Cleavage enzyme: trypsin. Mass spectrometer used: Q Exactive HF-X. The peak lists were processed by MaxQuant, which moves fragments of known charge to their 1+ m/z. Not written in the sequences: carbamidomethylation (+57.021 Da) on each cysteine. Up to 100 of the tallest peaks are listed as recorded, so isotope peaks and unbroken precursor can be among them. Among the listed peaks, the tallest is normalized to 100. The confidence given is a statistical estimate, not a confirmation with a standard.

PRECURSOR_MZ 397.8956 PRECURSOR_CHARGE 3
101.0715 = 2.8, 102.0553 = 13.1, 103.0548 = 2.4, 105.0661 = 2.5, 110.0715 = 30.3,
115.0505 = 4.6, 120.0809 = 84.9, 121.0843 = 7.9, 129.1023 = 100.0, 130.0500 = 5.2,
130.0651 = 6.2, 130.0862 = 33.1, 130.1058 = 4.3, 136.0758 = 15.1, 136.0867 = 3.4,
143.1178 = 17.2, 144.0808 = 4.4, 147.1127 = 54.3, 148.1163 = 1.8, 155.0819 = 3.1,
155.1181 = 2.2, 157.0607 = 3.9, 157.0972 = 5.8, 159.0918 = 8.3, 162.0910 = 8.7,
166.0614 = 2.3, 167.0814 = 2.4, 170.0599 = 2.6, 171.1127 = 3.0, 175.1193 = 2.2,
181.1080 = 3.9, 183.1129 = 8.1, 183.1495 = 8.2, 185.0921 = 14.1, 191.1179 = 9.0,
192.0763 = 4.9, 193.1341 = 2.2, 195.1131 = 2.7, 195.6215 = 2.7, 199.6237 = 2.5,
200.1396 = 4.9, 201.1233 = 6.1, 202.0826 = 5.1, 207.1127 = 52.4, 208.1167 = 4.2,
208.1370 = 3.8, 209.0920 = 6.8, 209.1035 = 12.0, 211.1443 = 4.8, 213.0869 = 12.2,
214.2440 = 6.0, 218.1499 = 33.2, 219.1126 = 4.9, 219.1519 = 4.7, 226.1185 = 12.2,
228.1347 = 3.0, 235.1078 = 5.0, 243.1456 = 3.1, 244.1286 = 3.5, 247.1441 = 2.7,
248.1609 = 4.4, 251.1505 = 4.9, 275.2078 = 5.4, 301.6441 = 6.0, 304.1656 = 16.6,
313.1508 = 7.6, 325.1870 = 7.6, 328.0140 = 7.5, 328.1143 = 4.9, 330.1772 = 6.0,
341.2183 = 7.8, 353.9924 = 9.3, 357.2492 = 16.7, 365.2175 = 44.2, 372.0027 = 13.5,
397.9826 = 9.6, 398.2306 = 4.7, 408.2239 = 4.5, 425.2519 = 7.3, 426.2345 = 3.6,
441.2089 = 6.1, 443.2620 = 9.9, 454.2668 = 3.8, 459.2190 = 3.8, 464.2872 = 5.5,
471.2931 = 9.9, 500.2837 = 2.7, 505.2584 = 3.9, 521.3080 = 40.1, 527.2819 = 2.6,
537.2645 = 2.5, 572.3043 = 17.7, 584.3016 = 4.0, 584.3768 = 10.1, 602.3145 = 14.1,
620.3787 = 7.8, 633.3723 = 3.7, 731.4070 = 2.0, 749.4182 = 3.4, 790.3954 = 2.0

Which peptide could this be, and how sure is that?
SNKIEVGVFAK, probability 99%

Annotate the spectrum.
102.0553: Imm-E | 120.0809: Imm-F | 121.0843: Imm-F iso1 | 129.1023: y1-H2O | 130.0862: y1-NH3 | 147.1127: y1 | 148.1163: y1 iso1 | 183.1129: y3++ | 200.1396: y2-H2O | 201.1233: y2-NH3 | 202.0826: b2 | 218.1499: y2 | 219.1519: y2 iso1 | 304.1656: GVF internal | 313.1508: b3-NH3 | 330.1772: b3 | 365.2175: y3 | 425.2519: b4-H2O | 426.2345: b4-NH3 | 443.2620: b4 | 464.2872: y4 | 521.3080: y5 | 572.3043: b5 | 620.3787: y6 | 731.4070: y7-H2O | 749.4182: y7

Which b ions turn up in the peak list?
b2, b3, b4 and b5.

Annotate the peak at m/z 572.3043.
m/z 572.3043 is identified as b5, representing the first 5 residues (SNKIE), charge 1+.

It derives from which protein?
Osteomodulin (LOC108714577, A0A8J0V3M4), residues 127 to 137 (shared; other genes: 1).

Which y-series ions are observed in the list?
y1, y2, y3, y4, y5, y6 and y7.